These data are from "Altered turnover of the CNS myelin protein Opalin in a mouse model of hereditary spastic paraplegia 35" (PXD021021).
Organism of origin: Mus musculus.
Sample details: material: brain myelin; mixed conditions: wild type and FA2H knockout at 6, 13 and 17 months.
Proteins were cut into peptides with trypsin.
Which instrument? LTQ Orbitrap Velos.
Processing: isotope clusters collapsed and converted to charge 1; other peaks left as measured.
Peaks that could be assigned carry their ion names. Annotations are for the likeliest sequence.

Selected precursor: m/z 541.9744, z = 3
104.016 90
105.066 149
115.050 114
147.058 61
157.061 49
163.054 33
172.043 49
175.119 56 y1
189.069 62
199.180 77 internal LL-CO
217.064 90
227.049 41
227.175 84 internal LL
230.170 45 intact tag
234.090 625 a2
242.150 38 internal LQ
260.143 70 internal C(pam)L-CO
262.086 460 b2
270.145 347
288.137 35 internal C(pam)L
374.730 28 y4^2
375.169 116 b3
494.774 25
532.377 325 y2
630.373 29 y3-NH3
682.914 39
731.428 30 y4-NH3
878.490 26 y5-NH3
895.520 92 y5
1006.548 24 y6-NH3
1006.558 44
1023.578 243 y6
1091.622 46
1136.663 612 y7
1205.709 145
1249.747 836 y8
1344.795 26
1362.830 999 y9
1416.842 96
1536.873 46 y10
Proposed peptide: SC(pam)LLLQFTDK(tmt)R, near certain
PTMs: propionamide on C2 and a TMT 6/10/11-plex tag on K10
Molecular formula: C69[13C]4H123N18[15N]O20S
Calculated mass: 1622.9017 Da
Intensity explained: 76%
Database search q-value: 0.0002
Observed mass: 1622.901 Da